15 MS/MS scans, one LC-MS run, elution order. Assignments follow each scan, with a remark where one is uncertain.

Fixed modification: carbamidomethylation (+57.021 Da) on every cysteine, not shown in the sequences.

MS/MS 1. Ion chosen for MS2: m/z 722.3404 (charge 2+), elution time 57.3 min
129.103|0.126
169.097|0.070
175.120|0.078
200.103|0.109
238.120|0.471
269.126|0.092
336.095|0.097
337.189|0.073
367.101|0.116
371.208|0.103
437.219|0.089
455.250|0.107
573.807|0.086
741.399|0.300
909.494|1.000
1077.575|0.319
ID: AQS[Phospho]PAPAPAAQQAR, probability 90%
Ion assignments: 169.097 int PA, 175.120 y1, 200.103 b2, 269.126 b3-H3PO4, 336.095 int S[Phospho]PA, 337.189 int PAPA, 367.101 b3, 371.208 y7++, 437.219 b5-H3PO4, 455.250 y9++, 573.807 y12-H3PO4++, 741.399 y7, 909.494 y9, 1077.575 y11

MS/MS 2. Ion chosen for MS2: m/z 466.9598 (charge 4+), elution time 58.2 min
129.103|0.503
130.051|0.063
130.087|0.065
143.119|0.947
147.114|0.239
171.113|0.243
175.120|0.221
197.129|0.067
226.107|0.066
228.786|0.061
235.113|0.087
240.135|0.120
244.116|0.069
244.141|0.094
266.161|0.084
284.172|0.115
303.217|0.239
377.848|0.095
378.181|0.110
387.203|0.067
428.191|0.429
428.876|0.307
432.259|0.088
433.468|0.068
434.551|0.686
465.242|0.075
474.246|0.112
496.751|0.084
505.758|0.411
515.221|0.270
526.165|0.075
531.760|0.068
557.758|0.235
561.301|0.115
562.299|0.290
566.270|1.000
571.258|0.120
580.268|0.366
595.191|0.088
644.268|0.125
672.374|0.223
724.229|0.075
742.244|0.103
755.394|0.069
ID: SRS[Phospho]DSEINSHTSSIHK, probability 90%; or S[Phospho]RSDSEINSHTSSIHK, probability 5%
Ion assignments (first sequence): 129.103 y1-H2O, 130.087 y1-NH3, 147.114 y1, 244.141 b2, 266.161 y2-H2O, 284.172 y2, 428.191 b4-H3PO4, 496.751 y9-H2O++, 505.758 y9++, 515.221 b5-H3PO4, 526.165 b4, 562.299 y10++, 595.191 b5-H2O, 644.268 b6-H3PO4, 672.374 y6, 724.229 b6-H2O, 742.244 b6

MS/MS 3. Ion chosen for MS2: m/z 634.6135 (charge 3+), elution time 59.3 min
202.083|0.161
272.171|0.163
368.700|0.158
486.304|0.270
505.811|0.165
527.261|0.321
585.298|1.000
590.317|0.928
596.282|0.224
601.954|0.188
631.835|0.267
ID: NSNKT[Phospho]PRQS[Phospho]QDLTPR, probability 60%; or NS[Phospho]NKTPRQS[Phospho]QDLTPR, probability 15%; or NSNKT[Phospho]PRQSQDLT[Phospho]PR, probability 10%; or none of these, probability 15%
Ion assignments (first sequence): 202.083 b2, 272.171 y2, 486.304 y4, 527.261 b5-H3PO4, 590.317 y10-H3PO4++, 601.954 parent-H3PO4+++

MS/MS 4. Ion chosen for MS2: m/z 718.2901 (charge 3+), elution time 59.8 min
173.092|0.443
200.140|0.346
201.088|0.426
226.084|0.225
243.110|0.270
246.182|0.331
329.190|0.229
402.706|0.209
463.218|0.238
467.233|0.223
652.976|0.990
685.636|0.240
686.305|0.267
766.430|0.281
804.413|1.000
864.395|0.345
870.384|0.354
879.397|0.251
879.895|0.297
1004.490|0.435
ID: AKEEET[Phospho]AT[Phospho]EAEGDEKEVK, probability 90%
Ion assignments: 200.140 b2, 246.182 y2, 402.706 y7++, 467.233 y8++, 685.636 parent-H3PO4+++, 804.413 y7, 1004.490 y9

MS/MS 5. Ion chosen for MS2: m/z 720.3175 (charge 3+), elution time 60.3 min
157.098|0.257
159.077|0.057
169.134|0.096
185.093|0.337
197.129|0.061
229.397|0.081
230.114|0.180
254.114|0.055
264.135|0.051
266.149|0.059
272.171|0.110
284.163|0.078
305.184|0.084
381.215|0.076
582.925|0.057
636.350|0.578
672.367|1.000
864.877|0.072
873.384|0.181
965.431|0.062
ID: AASPSPVSSENNNTS[Phospho]PPHSAK, probability 40%; or AASPSPVS[Phospho]SENNNTSPPHSAK, probability 5%; or AASPSPVSS[Phospho]ENNNTSPPHSAK, probability 5%; or none of these, probability 50%
Ion assignments (first sequence): 230.114 b3, 266.149 int SPV-H2O, 284.163 int SPV, 305.184 y3, 381.215 int PSPV, 636.350 y6, 864.877 y16-NH3++, 873.384 y16++, 965.431 y18++

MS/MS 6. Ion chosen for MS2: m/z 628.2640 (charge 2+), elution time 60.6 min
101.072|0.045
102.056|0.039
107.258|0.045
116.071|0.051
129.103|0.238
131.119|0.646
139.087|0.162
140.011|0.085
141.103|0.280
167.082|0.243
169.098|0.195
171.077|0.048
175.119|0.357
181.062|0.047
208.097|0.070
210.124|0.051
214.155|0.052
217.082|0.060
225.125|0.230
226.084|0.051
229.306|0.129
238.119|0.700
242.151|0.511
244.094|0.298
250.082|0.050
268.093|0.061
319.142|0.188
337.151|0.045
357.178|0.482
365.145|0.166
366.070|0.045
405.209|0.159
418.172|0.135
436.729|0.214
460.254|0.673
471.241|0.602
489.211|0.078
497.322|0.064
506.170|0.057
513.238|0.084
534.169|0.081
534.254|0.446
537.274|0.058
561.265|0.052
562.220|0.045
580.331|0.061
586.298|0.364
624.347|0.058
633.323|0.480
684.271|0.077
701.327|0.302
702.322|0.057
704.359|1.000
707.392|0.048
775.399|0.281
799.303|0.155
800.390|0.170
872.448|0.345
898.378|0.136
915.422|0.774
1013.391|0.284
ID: ESS[Phospho]PAAVETER, probability 98%
Ion assignments: 102.056 a1, 175.119 y1, 217.082 b2, 242.151 int AAV, 366.070 b3-H2O, 405.209 y3, 436.729 y8++, 471.241 y9-H3PO4++, 534.254 y4, 633.323 y5, 704.359 y6, 775.399 y7, 872.448 y8

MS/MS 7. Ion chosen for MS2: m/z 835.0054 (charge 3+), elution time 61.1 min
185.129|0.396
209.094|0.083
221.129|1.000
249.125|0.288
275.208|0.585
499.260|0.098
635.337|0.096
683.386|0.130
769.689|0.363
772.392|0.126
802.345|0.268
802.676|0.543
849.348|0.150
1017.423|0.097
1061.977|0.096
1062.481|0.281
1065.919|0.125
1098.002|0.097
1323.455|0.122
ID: LAGGDIRPDS[Phospho]DT[Phospho]DEEHSSADKK, probability 85%; or none of these, probability 15%
Ion assignments: 185.129 b2, 275.208 y2, 635.337 y6, 683.386 b7, 772.392 y7, 802.345 parent-H3PO4+++, 802.676 parent-H3PO4+++ isotope, 1062.481 b10, 1065.919 b20-H3PO4++

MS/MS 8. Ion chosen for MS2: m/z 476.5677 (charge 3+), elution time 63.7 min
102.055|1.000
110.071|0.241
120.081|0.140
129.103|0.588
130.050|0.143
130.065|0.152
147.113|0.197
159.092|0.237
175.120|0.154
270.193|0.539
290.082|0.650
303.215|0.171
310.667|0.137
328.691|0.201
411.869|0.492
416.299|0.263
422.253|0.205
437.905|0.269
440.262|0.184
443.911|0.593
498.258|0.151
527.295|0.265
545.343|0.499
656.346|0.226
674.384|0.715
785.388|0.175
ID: RLS[Phospho]TSEEELRK, probability 40%; or RLSTS[Phospho]EEELRK, probability 30%; or RLST[Phospho]SEEELRK, probability 30%
Ion assignments (first sequence): 102.055 imm. E, 129.103 y1-H2O, 147.113 y1, 270.193 b2, 303.215 y2, 328.691 y5-H2O++, 416.299 y3, 440.262 b4-H3PO4, 443.911 parent-H3PO4+++, 527.295 b5-H3PO4, 545.343 y4, 674.384 y5, 785.388 b7-H3PO4

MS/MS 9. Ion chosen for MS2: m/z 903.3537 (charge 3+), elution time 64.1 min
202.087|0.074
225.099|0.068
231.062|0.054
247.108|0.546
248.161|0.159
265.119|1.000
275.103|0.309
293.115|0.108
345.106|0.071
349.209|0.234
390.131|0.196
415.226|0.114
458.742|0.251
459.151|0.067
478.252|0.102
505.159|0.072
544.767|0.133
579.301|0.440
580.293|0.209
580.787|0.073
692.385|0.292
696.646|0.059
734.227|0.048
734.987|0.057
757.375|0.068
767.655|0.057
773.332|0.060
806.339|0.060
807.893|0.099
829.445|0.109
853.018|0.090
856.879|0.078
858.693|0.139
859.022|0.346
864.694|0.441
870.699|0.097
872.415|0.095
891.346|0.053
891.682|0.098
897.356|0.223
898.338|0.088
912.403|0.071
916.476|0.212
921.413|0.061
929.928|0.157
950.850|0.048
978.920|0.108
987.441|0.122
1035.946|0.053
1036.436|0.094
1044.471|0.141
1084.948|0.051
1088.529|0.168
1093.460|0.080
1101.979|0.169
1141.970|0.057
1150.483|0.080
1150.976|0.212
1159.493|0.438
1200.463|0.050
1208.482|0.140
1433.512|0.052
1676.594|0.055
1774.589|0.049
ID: EYDDNDDETRS[Phospho]EAGDSHITETTK, probability 80%; or EYDDNDDET[Phospho]RSEAGDSHITETTK, probability 20%
Ion assignments (first sequence): 225.099 int SH, 231.062 int DD, 248.161 y2, 265.119 a2, 275.103 b2-H2O, 293.115 b2, 345.106 int DDN, 349.209 y3, 390.131 b3-H2O, 415.226 y7++, 458.742 y8++, 478.252 y4, 505.159 b4-H2O, 544.767 y10++, 579.301 y5, 580.293 y11++, 692.385 y6, 734.227 b6-H2O, 757.375 y14-H3PO4++, 807.893 y15-H3PO4++, 829.445 y7, 856.879 y15++, 870.699 parent-H3PO4+++, 872.415 y16-H3PO4++, 897.356 parent-H2O+++, 912.403 y16-H2O++, 916.476 y8, 921.413 y16++, 929.928 y17-H3PO4++, 978.920 y17++, 987.441 y18-H3PO4++, 1036.436 y18++, 1044.471 y19-H3PO4++, 1084.948 y19-NH3++, 1088.529 y10, 1093.460 y19++, 1101.979 y20-H3PO4++, 1141.970 y20-H2O++, 1150.976 y20++, 1159.493 y21-H3PO4++, 1208.482 y21++, 1774.589 b15-H2O

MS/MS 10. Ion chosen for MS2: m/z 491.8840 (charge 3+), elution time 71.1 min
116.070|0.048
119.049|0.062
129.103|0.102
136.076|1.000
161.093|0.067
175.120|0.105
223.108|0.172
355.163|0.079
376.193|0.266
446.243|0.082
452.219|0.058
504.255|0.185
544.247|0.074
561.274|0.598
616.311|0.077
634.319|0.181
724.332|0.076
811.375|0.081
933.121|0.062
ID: STS[Phospho]PPLSYGQSNR, probability 70%; or S[Phospho]TSPPLSYGQSNR, probability 20%; or ST[Phospho]SPPLSYGQSNR, probability 10%
Ion assignments (first sequence): 136.076 imm. Y, 161.093 a2, 175.120 y1, 355.163 b4-H3PO4, 376.193 y3, 452.219 b5-H3PO4, 504.255 y4, 544.247 y5-NH3, 561.274 y5, 724.332 y6, 811.375 y7

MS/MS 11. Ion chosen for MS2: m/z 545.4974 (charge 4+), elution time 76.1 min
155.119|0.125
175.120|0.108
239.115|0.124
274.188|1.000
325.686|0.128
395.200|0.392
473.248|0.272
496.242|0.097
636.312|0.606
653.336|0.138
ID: HTTVGS[Phospho]IPAHS[Phospho]TGRLDDVR, probability 45%; or HTTVGS[Phospho]IPAHST[Phospho]GRLDDVR, probability 25%; or HTT[Phospho]VGSIPAHS[Phospho]TGRLDDVR, probability 10%; or HTT[Phospho]VGSIPAHST[Phospho]GRLDDVR, probability 5%; or none of these, probability 15%
Ion assignments (first sequence): 175.120 y1, 239.115 b2, 274.188 y2, 496.242 b5, 653.336 y12-H3PO4++

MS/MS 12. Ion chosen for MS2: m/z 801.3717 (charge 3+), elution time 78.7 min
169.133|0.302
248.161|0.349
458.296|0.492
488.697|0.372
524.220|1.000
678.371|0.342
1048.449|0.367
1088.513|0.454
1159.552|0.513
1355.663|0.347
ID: RVSS[Phospho]AHEEAPVADAEEDAPLTK, probability 50%; or RVS[Phospho]SAHEEAPVADAEEDAPLTK, probability 40%
Ion assignments (first sequence): 248.161 y2, 458.296 y4, 488.697 b8++, 524.220 b9++, 1088.513 y10, 1159.552 y11, 1355.663 y13

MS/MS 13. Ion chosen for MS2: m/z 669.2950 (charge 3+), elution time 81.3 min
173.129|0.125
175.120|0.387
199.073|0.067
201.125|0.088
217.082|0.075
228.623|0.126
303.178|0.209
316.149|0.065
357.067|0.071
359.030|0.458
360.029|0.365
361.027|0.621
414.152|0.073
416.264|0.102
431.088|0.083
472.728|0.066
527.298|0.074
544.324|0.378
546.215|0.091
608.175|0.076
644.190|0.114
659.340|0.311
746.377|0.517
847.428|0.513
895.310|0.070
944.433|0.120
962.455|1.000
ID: TNS[Phospho]SSSISSIDTSDQIQR, probability 20%; or TNSS[Phospho]SSISSIDTSDQIQR, probability 15%; or T[Phospho]NSSSSISSIDTSDQIQR, probability 15%; or TNSSSS[Phospho]ISSIDTSDQIQR, probability 15%; or none of these, probability 35%
Ion assignments (first sequence): 173.129 int SI-CO, 175.120 y1, 199.073 b2-NH3, 201.125 int SI, 217.082 int DT, 303.178 y2, 316.149 int SID, 416.264 y3, 472.728 y8-H2O++, 527.298 y4-NH3, 544.324 y4, 546.215 b6-H3PO4, 644.190 b6, 659.340 y5, 746.377 y6, 847.428 y7, 944.433 y8-H2O, 962.455 y8

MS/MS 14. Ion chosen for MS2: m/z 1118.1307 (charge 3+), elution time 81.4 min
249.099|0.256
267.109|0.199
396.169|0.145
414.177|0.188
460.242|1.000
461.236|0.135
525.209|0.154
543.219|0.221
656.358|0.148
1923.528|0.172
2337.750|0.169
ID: EHFEPEDDQEHVVESQEYSASGS[Phospho]PVPSEK, probability 35%; or EHFEPEDDQEHVVESQEYSAS[Phospho]GSPVPSEK, probability 10%; or EHFEPEDDQEHVVESQEYS[Phospho]ASGSPVPSEK, probability 10%; or EHFEPEDDQEHVVES[Phospho]QEYSASGSPVPSEK, probability 5%; or none of these, probability 40%
Ion assignments (first sequence): 249.099 b2-H2O, 267.109 b2, 396.169 b3-H2O, 414.177 b3, 460.242 y4, 525.209 b4-H2O, 543.219 b4, 656.358 y6

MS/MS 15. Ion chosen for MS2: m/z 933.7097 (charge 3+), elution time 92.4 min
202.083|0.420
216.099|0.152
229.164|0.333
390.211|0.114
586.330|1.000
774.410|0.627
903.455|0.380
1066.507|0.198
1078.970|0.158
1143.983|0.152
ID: SNSQGAFS[Phospho]FDHGSDSEYESTPVSQR, probability 30%; or SNSQGAFSFDHGSDS[Phospho]EYESTPVSQR, probability 25%; or SNSQGAFSFDHGS[Phospho]DSEYESTPVSQR, probability 25%; or none of these, probability 20%
Ion assignments (first sequence): 202.083 b2, 216.099 int SQ, 390.211 y3, 586.330 y5, 774.410 y7, 903.455 y8, 1066.507 y9, 1078.970 y19-H3PO4++

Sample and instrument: Species of origin: Caenorhabditis elegans. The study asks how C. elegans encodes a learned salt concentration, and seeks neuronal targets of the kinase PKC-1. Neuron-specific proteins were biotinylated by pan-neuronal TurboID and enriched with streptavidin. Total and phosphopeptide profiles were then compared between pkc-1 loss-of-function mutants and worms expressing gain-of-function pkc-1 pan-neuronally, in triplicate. Sample conditions: material: whole animals, neuronal proteins labelled by TurboID; genotype: pan-neuronal pkc-1(A160E) gain of function; pan-neuronal TurboID; time: young adult; extract: streptavidin-enriched proteins, phosphopeptides. The protease used was trypsin. Run on Q Exactive HF, fragmented with HCD.